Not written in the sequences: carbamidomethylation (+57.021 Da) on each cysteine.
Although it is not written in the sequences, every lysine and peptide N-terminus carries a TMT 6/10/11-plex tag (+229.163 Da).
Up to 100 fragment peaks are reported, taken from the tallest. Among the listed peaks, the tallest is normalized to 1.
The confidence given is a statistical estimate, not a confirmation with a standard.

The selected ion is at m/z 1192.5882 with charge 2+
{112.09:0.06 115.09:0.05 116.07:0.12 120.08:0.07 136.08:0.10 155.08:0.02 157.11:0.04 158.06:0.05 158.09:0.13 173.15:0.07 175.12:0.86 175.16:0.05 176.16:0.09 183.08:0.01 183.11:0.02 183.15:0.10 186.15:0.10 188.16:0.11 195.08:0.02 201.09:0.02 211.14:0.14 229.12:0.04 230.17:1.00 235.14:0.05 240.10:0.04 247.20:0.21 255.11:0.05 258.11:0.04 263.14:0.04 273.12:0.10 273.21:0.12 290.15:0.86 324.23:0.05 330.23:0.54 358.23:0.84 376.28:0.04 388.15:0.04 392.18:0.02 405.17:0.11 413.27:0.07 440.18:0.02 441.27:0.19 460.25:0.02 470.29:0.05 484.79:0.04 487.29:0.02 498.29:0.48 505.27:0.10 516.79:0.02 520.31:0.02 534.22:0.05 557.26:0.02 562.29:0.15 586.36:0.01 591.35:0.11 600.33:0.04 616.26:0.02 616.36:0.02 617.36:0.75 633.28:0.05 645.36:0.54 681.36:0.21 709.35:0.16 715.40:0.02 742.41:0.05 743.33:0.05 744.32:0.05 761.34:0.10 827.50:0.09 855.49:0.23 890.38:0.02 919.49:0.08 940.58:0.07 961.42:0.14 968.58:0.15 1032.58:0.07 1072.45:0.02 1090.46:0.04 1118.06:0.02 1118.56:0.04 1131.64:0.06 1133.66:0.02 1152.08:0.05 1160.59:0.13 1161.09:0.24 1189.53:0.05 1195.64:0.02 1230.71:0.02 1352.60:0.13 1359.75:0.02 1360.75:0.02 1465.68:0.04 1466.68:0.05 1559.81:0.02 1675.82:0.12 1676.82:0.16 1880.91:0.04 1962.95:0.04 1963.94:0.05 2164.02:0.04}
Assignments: 175.12 y1 +R, 290.15 y2 +D, 405.17 y3 +D, 534.22 y4 +E, 633.28 y5 +V, 761.34 y6 +Q, 890.38 y7 +E, 961.42 y8 +A, 1090.46 y9 +E, 1189.53 y10 +V, 1352.60 y11 +Y, 1465.68 y12 +I, 1675.82 y14 +PL, 358.23 b1 +Q, 505.27 b2 +M(+15.99), 562.29 b3 +G, 709.35 b4 +F, 919.49 b6 +PL, 1032.58 b7 +I, 1195.64 b8 +Y, 157.11 y1-H2O, 158.09 y1-NH3, 273.12 y2-NH3, 388.15 y3-NH3, 616.26 y5-NH3, 743.33 y6-H2O, 744.32 y6-NH3, 1072.45 y9-H2O, 1962.95 y17-CH4SO, 441.27 b2-CH4SO, 498.29 b3-CH4SO, 645.36 b4-CH4SO, 742.41 b5-CH4SO, 855.49 b6-CH4SO, 968.58 b7-CH4SO, 1131.64 b8-CH4SO, 1230.71 b9-CH4SO, 1359.75 b10-CH4SO, 330.23 a1, 681.36 a4, 1160.59 prec-CH4SO++, 183.08 int(EA-H2O), 183.15 int(PL-CO), 201.09 int(EA), 211.14 int(PL), 229.12 int(VE), 235.14 int(YV-CO), 240.10 int(EQ-H2O), 258.11 int(EQ), 263.14 int(YV), 324.23 int(PLI), 392.18 int(YVE), 487.29 int(PLIY), 586.36 int(PLIYV), 715.40 int(PLIYVE), 112.09 Imm-R-NH3, 120.08 Imm-F, 136.08 Imm-Y, 230.17 whole tag, 1161.09 prec-CH4SO++ isotope, 1360.75 b10-CH4SO isotope, 1466.68 y12 isotope, 1676.82 y14 isotope, 1963.94 y17-CH4SO isotope
Peptide: QM(+15.99)GFPLIYVEAEQVEDDR
Reliability: 99%
Chemical formula: C102[13C]4H163N24[15N]O35S; Theoretical neutral mass: 2383.1569 Da; Precursor error: +2.1 ppm; Bonds covered: 16 of 17; Observed mass: 2383.162 Da; Order not fixed by the main ion series: P5-L6

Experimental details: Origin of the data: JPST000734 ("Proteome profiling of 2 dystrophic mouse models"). Species: Mus musculus. Sample details: strain: C57BL/6 background; material: tibialis anterior muscle; health: mixed: healthy and Duchenne muscular dystrophy models; time: 80 weeks of age; multiplexed genotypes: wild type, mdx, mdx52 (3 mice each); fraction: IEF fraction 10. Cleaved with trypsin. The measurements used Q Exactive as the mass spectrometer and HCD for fragmentation.